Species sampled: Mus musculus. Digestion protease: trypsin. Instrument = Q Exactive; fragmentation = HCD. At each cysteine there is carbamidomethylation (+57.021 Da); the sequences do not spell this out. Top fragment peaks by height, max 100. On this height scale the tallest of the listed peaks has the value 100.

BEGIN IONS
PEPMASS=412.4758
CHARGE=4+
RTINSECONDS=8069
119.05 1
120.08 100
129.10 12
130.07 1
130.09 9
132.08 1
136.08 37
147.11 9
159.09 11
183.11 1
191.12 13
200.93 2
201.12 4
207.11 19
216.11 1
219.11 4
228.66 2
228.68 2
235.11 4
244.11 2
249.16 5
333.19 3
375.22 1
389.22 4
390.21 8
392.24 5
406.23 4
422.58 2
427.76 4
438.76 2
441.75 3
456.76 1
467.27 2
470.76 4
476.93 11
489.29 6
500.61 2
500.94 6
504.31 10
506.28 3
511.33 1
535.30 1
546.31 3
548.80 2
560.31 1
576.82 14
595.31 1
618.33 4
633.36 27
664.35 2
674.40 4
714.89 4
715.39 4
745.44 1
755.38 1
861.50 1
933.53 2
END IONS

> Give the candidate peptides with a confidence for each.
* FAYLGRLAHEVGWK: very strong

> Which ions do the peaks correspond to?
120.08 imm(F) | 129.10 y(1)-H2O | 130.09 y(1)-NH3 | 136.08 imm(Y) | 147.11 y(1) | 159.09 imm(W) | 191.12 a(2) | 207.11 int AY-CO | 216.11 int GW-CO | 219.11 b(2) | 235.11 int AY | 244.11 int GW | 333.19 y(2) | 390.21 y(3) | 422.58 y(11)³⁺ | 476.93 y(12)³⁺ | 489.29 y(4) | 500.61 y(13)³⁺ | 506.28 b(9)-H2O²⁺ | 576.82 y(10)²⁺ | 618.33 y(5) | 633.36 y(11)²⁺ | 714.89 y(12)²⁺ | 715.39 y(12)²⁺ 13C | 755.38 y(6)

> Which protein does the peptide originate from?
Large ribosomal subunit protein uL13 (Rpl13a, P19253), residues 135 to 148; it is shared, with other genes numbering 1.

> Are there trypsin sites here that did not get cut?
1 skipped, after R6.